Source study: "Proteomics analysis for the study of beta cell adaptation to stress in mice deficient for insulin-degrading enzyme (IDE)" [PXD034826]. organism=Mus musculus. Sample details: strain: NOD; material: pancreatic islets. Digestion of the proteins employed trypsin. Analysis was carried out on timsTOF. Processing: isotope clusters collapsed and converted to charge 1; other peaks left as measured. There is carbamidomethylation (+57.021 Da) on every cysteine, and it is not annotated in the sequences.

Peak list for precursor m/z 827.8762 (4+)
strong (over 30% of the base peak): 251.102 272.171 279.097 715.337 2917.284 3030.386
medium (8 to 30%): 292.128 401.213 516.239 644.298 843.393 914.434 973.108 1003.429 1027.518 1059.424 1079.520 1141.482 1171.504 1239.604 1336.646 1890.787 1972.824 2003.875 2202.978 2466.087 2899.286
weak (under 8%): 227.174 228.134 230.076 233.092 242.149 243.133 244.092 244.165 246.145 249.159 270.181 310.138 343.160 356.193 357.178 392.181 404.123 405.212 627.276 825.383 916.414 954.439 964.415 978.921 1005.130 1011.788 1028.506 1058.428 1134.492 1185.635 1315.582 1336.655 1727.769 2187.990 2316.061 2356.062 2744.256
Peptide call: DYLGDFIEHYAQLGPSQPPDLAQAQDEPR with a calcium ion in place of two protons (+37.947 Da) (unlocalised)
Probability correct: 40%
Observed mass: 3307.476 Da
Ion assignments: 242.149 [int. QL], 244.092 [int. QD], 251.102 [a2], 272.171 [y2], 279.097 [b2], 310.138 [int. PPD], 392.181 [b3], 401.213 [y3], 516.239 [y4], 627.276 [y5-17], 644.298 [y5], 715.337 [y6], 825.383 [y7-18], 843.393 [y7], 914.434 [y8], 973.108 [y26^3], 1027.518 [y9], 1141.482 [b20^2], 1239.604 [y11], 1336.646 [y12], 1972.824 [b17], 2466.087 [b22], 2899.286 [y26-18], 2917.284 [y26], 3030.386 [y27]